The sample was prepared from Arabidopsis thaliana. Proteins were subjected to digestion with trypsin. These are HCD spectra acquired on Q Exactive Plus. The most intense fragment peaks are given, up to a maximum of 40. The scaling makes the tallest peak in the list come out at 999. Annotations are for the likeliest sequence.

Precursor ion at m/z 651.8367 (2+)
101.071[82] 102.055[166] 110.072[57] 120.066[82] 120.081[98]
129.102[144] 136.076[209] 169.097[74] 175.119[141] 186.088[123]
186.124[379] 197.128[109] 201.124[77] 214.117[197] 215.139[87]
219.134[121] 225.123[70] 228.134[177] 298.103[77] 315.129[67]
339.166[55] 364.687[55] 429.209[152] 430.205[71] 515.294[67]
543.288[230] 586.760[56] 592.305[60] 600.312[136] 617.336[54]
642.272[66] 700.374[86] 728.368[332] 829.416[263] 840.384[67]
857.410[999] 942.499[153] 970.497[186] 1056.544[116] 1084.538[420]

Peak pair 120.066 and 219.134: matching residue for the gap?
A gap of 99.068 fits valine (V), residue mass 99.068.

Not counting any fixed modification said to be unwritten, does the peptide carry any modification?
None.

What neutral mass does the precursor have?
1301.659 Da, where the mass equals 2 times (m/z − 1.00728).

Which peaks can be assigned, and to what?
y1 +T at 120.066, y2 +V at 219.134, b4 at 430.205, b5 +L at 543.288, b6 +G at 600.312, b7 +Q at 728.368, b7^2 at 364.687, b8 +E at 857.410, b8^2 at 429.209, b9 +I at 970.497, b10 +N at 1084.538, b11^2 +V at 592.305, y1-18 at 102.055, y2-18 at 201.124, b8-17 at 840.384, a5 at 515.294, a7 at 700.374, a8 at 829.416, a9 at 942.499, a10 at 1056.544, int. GQ at 186.088, int. NV-28 at 186.124, int. TL-18 at 197.128, int. NV at 214.117, int. TL at 215.139, int. IN at 228.134, int. GQE at 315.129, imm Q at 101.071

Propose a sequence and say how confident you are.
GRDTLGQEINVT (confidence 0.99)